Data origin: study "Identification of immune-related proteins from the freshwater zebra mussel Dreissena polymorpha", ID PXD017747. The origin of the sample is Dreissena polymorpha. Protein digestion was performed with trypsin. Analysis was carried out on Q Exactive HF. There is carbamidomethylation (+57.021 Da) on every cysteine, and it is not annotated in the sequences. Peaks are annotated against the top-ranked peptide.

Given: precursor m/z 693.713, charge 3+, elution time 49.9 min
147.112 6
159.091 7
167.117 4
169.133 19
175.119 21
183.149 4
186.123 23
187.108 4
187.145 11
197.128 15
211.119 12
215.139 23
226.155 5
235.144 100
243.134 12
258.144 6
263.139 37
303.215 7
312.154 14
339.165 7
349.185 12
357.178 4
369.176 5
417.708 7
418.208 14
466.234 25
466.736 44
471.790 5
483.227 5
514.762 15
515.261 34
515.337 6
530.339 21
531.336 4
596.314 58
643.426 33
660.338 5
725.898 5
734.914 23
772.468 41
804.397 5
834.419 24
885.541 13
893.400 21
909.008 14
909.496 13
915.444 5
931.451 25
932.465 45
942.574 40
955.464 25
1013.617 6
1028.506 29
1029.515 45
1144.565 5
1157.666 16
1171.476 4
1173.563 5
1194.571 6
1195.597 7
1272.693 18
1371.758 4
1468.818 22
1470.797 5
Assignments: 147.112 = y_1; 303.215 = y_2; 530.339 = y_4; 643.426 = y_5; 772.468 = y_6; 885.541 = y_7; 942.574 = y_8; 471.790 = y_8²⁺; 1013.617 = y_9; 1157.666 = y_11; 1272.693 = y_12; 1371.758 = y_13; 1468.818 = y_14; 734.914 = y_14²⁺; 909.008 = y_17²⁺; 263.139 = b_2; 483.227 = b_4; 1194.571 = b_12; 725.898 = y_14-H2O²⁺; 235.144 = a_2; 312.154 = PVD internal; 339.165 = EIN-H2O internal; 349.185 = YGK internal; 357.178 = EIN internal; 369.176 = PVDG internal
First choice: YVYGKPVDGSAGLEINIRK 99%
Elemental formula: C94H151N25O28; Bond coverage: 14 of 18; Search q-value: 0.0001; Precursor neutral mass: 2078.117 Da